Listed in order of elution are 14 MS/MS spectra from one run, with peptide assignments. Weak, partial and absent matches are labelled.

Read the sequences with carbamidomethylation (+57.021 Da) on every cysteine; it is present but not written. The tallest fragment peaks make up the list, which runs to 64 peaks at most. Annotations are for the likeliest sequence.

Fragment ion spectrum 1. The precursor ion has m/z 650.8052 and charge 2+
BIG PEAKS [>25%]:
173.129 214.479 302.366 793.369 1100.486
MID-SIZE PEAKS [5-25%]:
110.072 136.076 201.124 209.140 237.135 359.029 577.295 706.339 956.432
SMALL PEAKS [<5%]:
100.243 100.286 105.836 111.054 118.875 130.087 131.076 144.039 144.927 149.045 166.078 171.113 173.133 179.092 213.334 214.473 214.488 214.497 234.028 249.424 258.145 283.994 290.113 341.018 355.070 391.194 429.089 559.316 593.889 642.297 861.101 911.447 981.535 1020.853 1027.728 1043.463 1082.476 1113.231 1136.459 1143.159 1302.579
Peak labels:
173.129  a2
1100.486  y10
793.369  y7
201.124  b2
956.432  y8
136.076  imm(Y)
706.339  y6
577.295  y5
258.145  b3
391.194  y3
1082.476  y10-H2O
171.113  int(IG)
1043.463  y9
642.297  prec-NH3 2+
Possible sequences:
#1 SIGSYSESVSER (prob. 50%)
#2 SLGSYSESVSER (prob. 50%)
The I/L forms fit the peaks equally well.

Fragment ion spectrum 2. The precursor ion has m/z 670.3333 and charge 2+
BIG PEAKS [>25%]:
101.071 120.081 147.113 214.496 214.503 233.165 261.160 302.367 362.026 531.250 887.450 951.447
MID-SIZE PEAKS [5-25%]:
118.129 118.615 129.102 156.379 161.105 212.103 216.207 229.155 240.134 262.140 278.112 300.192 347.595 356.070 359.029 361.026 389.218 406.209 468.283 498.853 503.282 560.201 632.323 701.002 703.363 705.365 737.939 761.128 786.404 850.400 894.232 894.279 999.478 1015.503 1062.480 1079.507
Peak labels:
233.165  a2
120.081  imm(F)
951.447  y8
261.160  b2
531.250  y9-H2O 2+
101.071  imm(Q)
147.113  y1
887.450  y8-CH4SO
1079.507  y9
703.363  y6
1015.503  y9-CH4SO
262.140  y2
389.218  b3
129.102  y1-H2O
632.323  y5
786.404  y7-CH4SO
850.400  y7
1062.480  y9-NH3
503.282  y4
Possible sequences:
#1 FLQTM(+15.99)AEQLDK (prob. 99%)
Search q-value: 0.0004

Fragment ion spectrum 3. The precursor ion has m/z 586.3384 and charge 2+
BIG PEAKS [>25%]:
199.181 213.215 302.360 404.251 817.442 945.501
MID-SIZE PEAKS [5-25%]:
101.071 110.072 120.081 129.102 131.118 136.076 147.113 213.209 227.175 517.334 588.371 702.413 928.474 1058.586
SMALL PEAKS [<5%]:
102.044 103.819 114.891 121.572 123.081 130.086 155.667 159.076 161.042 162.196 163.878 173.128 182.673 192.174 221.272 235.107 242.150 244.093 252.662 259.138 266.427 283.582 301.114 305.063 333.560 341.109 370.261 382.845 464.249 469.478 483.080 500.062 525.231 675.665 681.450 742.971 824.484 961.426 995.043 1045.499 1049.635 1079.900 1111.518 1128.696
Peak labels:
199.181  a2
945.501  y9
817.442  y8
404.251  y4
928.474  y9-NH3
227.175  b2
517.334  y5
101.071  imm(Q)
129.102  y1-H2O
1058.586  y10
147.113  y1
702.413  y7
588.371  y6
464.249  y9-H2O 2+
130.086  y1-NH3
301.114  int(DNA)
242.150  int(IQ)
244.093  int(QD)
Possible sequences:
#1 IIQDNAISGLK (prob. 99%)
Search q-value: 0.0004

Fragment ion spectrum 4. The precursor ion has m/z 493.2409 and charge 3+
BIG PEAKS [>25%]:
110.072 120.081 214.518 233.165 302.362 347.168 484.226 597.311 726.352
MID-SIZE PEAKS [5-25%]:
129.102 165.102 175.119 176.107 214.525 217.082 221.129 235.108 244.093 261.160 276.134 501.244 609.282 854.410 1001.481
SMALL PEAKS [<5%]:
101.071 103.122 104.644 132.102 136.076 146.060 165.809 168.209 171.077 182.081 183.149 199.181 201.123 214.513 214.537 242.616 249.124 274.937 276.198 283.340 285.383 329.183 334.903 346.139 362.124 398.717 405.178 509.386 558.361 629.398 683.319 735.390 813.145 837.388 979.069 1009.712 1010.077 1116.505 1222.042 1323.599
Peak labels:
120.081  imm(F)
233.165  a2
484.226  y4
110.072  imm(H)
726.352  y6
347.168  y3
597.311  y5
175.119  y1
854.410  y7
261.160  b2
1001.481  y8
501.244  y8 2+
609.282  y10 2+
217.082  int(TD)
221.129  int(FT-CO)
276.134  int(FQ)
101.071  imm(Q)
249.124  int(FT)
1116.505  y9
405.178  int(FQE)
837.388  y7-NH3
242.616  y4 2+
Possible sequences:
#1 IFTDFQELHGDR (prob. 99%)
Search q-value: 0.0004

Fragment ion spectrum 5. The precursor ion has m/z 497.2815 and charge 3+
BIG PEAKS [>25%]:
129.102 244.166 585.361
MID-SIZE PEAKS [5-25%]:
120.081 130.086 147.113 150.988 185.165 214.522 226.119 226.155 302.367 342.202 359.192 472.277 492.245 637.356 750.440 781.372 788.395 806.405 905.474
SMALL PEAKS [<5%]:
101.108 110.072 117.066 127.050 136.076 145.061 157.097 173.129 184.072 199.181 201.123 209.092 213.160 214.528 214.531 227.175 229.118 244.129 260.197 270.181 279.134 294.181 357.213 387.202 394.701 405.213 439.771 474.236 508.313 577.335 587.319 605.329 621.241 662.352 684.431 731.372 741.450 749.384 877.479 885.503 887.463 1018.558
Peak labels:
244.166  y2
129.102  y1-H2O
585.361  y5
806.405  b8
472.277  y4
226.155  y2-H2O
147.113  y1
185.165  int(VI-CO)
342.202  int(IID)
359.192  y3
120.081  imm(F)
905.474  b9
788.395  b8-H2O
492.245  b4
226.119  int(SGV-H2O)
130.086  y1-NH3
887.463  b9-H2O
199.181  int(II-CO)
684.431  y6
741.450  y7
662.352  b6
474.236  b4-H2O
605.329  b5
587.319  b5-H2O
157.097  int(GV)
731.372  b7-H2O
244.129  int(SGV)
213.160  int(VI)
173.129  int(SI-CO)
101.108  a1
405.213  b3
394.701  b8-H2O 2+
357.213  int(SGVI)
145.061  int(GS)
1018.558  b10
877.479  a9
117.066  int(GS-CO)
577.335  a5
270.181  int(GVI)
227.175  int(II)
127.050  int(GS-H2O)
885.503  y9
229.118  int(ID)
201.123  int(SI)
387.202  b3-H2O
749.384  b7
Possible sequences:
#1 KFESIGSGVIIDPK (prob. 99%)
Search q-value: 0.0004

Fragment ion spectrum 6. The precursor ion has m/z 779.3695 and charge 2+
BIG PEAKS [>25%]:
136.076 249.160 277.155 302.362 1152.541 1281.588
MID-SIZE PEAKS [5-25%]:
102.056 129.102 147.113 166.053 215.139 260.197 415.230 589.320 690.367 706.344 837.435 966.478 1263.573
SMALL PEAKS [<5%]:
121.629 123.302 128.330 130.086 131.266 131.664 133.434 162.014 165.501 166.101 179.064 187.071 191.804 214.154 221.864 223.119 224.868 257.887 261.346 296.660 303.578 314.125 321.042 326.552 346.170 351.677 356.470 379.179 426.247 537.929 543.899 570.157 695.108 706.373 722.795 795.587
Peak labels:
249.160  a2
136.076  imm(Y)
277.155  b2
1281.588  y11
1152.541  y10
690.367  y6
966.478  y8
129.102  y1-H2O
260.197  y2
147.113  y1
837.435  y7
1263.573  y11-H2O
102.056  imm(E)
589.320  y5
187.071  int(EG)
130.086  y1-NH3
Possible sequences:
#1 YLEGEEFTEAEIK (prob. 99%)
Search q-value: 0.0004

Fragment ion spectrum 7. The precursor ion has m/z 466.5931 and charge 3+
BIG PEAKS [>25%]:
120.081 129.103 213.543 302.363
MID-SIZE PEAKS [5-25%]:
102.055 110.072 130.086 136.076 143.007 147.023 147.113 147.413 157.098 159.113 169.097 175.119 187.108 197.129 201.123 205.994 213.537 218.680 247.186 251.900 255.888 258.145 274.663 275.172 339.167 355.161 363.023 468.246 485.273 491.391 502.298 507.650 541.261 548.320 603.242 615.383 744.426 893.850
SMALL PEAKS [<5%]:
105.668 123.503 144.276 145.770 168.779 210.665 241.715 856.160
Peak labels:
129.103  y1-H2O
744.426  y6
102.055  imm(E)
615.383  y5
502.298  y4
147.113  y1
169.097  b2-H2O
159.113  a2
187.108  b2
355.161  int(PAEG)
258.145  y2-NH3
541.261  b6
275.172  y2
468.246  int(PAEGI)
485.273  y4-NH3
130.086  y1-NH3
Possible sequences:
#1 VSPAEGIEINLQK (prob. 99%)
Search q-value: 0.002

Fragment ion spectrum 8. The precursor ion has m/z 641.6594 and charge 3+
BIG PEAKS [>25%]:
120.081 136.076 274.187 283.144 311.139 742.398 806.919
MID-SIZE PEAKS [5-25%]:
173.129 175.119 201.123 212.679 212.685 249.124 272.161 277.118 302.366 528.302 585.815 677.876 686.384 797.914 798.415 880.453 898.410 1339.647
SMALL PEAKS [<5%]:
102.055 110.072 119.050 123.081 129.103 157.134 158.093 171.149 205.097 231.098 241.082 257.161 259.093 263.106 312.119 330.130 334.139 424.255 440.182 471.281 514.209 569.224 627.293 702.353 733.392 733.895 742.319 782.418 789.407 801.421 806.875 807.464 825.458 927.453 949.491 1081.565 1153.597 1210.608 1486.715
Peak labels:
136.076  imm(Y)
283.144  a2
806.919  y14 2+
120.081  imm(F)
274.187  y2
742.398  y13 2+
311.139  b2
880.453  y15 2+
677.876  y12 2+
528.302  y9 2+
175.119  y1
798.415  y14-H2O 2+ M+1
585.815  y10 2+
686.384  y6
249.124  int(FE-CO)
797.914  y14-H2O 2+
277.118  int(FE)
733.895  y13-H2O 2+ M+1
440.182  b3
259.093  int(EE)
733.392  y13-H2O 2+
102.055  imm(E)
257.161  y2-NH3
158.093  y1-NH3
330.130  int(EEA)
241.082  int(EE-H2O)
825.458  y7-NH3
1153.597  y10-NH3
569.224  b4
471.281  y8 2+
231.098  int(EE-CO)
312.119  int(EEA-H2O)
Possible sequences:
#1 YFEEALDNVRPSVEVR (prob. 99%)
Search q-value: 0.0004

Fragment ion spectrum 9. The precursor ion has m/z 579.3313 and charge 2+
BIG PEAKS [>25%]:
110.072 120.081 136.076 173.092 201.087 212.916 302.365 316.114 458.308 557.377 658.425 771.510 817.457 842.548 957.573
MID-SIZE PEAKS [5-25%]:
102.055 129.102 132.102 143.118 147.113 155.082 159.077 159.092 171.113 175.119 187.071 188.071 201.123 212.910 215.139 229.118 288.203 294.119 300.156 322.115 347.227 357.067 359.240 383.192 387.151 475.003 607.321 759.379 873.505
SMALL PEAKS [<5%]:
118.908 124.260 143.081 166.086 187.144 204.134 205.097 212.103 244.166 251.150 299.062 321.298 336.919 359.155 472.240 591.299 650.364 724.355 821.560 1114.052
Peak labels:
658.425  y6
957.573  y9
173.092  a2
201.087  b2
557.377  y5
316.114  b3
771.510  y7
842.548  y8
458.308  y4
102.055  imm(E)
387.151  b4
175.119  y1
359.240  y3
215.139  int(LT)
288.203  y2
159.077  int(DA-CO)
300.156  int(DAL)
171.113  int(VA)
201.123  int(TV)
187.071  int(DA)
143.118  int(VA-CO)
187.144  int(LT-CO)
359.155  a4
Possible sequences:
#1 AEDALTVVALR (prob. 99%)
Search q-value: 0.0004

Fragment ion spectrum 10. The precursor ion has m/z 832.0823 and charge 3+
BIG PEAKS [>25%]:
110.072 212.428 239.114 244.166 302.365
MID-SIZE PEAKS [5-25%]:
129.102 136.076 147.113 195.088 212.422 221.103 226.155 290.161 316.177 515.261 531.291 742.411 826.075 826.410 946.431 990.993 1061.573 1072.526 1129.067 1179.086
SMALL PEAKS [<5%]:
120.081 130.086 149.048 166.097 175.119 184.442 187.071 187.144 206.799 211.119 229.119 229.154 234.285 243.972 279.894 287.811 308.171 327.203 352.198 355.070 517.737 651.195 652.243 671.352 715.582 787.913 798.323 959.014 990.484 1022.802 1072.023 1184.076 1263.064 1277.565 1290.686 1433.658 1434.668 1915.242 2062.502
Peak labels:
110.072  imm(H)
239.114  b2
244.166  y2
531.291  y9 2+
826.410  prec-NH3 3+
136.076  imm(Y)
129.102  y1-H2O
226.155  y2-H2O
1179.086  y20 2+
1061.573  y9
515.261  b4
826.075  prec-H2O 3+
742.411  y7
147.113  y1
221.103  b2-H2O
1434.668  b12 M+1
187.071  int(EG)
211.119  a2
130.086  y1-NH3
1072.023  y18 2+
1433.658  b12
990.484  y17 2+
787.913  y14 2+
352.198  b3
120.081  imm(F)
229.119  int(EV)
Possible sequences:
#1 HTLYFEEGEVIDYRPVNTSPK (prob. 90%)
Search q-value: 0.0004

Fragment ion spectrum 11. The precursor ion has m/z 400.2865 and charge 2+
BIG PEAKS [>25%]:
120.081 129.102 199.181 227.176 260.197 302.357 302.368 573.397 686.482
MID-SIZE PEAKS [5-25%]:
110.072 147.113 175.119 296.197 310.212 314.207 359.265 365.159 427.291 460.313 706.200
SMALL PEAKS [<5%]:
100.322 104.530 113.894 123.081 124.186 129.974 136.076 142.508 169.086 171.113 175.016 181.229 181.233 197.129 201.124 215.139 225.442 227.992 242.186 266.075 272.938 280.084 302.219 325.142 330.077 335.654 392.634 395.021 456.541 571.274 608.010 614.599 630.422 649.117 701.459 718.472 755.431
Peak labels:
199.181  a2
573.397  y5
260.197  y2
227.176  b2
686.482  y6
129.102  y1-H2O
296.197  int(LTV-H2O)
147.113  y1
460.313  y4
427.291  int(LLTV)
314.207  int(LTV)
359.265  y3
215.139  int(LT)
242.186  y2-H2O
197.129  int(LT-H2O)
201.124  int(TV)
Possible sequences:
#1 LLLTVLK (prob. 99%)
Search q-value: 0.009

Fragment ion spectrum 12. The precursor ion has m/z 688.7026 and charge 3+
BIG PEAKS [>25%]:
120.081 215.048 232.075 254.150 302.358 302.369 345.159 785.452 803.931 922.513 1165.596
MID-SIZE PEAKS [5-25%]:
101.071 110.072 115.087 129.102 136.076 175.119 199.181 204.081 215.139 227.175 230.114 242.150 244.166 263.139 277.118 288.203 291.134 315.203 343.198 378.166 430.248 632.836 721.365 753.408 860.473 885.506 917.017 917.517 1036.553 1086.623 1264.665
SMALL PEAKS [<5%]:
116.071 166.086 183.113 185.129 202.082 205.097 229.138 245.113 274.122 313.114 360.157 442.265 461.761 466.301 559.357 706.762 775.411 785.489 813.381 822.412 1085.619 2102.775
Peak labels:
232.075  b2
785.452  y7
345.159  b3
803.931  y15 2+
1165.596  y10
922.513  y8
230.114  int(TGA)
175.119  y1
343.198  int(ITGA)
204.081  a2
1264.665  y11
1036.553  y9
753.408  y14 2+
860.473  y16 2+
110.072  imm(H)
199.181  int(LI-CO)
632.836  y11 2+
215.139  int(IT)
917.517  y17 2+ M+1
242.150  int(GAI)
288.203  y2
917.017  y17 2+
227.175  int(LI)
559.357  y5
274.122  int(CL)
185.129  int(AI)
461.761  y8 2+
Possible sequences:
#1 ACLITGAIVENHPEASLLR (prob. 99%)
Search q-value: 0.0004

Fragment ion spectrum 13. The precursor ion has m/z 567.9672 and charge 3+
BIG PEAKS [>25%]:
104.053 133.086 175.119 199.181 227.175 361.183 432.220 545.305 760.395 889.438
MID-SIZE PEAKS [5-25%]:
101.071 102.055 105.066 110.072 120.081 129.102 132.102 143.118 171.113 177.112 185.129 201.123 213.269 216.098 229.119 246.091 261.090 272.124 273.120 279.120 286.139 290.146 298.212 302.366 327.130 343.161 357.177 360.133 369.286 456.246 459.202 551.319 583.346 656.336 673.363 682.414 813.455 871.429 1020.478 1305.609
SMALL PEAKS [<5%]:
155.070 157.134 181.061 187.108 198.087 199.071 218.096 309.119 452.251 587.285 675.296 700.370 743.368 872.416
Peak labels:
432.220  y4
545.305  y5
199.181  a2
227.175  b2
175.119  y1
760.395  y7
361.183  y3
889.438  y8
104.053  imm(M)
298.212  b3
102.055  imm(E)
673.363  y6
216.098  int(SQ)
682.414  b7
143.118  int(AV-CO)
1020.478  y9
171.113  int(AV)
343.161  int(AVGD)
656.336  y6-NH3
286.139  int(GDL)
261.090  int(ME)
101.071  imm(Q)
871.429  y8-H2O
185.129  int(LA)
290.146  y2
272.124  int(VGD)
813.455  b8
229.119  int(DL)
1305.609  y12
551.319  b6-H2O
273.120  y2-NH3
201.123  int(DL-CO)
198.087  int(SQ-H2O)
872.416  y8-NH3
157.134  int(LA-CO)
743.368  y7-NH3
Possible sequences:
#1 LLAVGDLMESQLAADR (prob. 99%)
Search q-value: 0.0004

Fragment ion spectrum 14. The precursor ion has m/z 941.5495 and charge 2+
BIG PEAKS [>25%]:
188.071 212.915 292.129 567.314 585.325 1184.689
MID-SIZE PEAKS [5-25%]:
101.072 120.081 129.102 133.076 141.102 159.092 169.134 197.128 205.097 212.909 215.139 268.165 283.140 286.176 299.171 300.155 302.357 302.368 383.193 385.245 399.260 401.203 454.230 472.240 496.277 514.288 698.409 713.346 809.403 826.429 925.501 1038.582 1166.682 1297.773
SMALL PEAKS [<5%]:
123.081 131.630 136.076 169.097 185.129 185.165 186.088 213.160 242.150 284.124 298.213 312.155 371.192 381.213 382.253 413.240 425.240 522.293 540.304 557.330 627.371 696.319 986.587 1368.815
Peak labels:
1184.689  y11
585.325  b6
567.314  b6-H2O
300.155  b3
514.288  b5
268.165  int(LTA-H2O)
401.203  int(ADLT)
496.277  b5-H2O
286.176  int(LTA)
129.102  y1-H2O
698.409  b7
1297.773  y12
399.260  int(LTAI)
1166.682  y11-H2O
385.245  a4
557.330  a6
413.240  b4
986.587  y9
185.129  b2
1368.815  y13
Possible sequences:
#1 LADLTAIPTGETNIIVLK (prob. 90%)
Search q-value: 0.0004

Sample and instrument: Sample organism: Legionella pneumophila. The study asks how transmembrane-domain effectors of Legionella pneumophila are secreted by the type IVb (Dot/Icm) secretion system. Bacterial crude membranes were separated on a sucrose density gradient into 12 fractions, and fractions were analysed by in-gel digestion and LC-MS/MS to profile effector localisation. Some inner membrane samples were urea-extracted before analysis. Peptides were generated by digestion with trypsin. Spectra were recorded on Q Exactive using HCD fragmentation.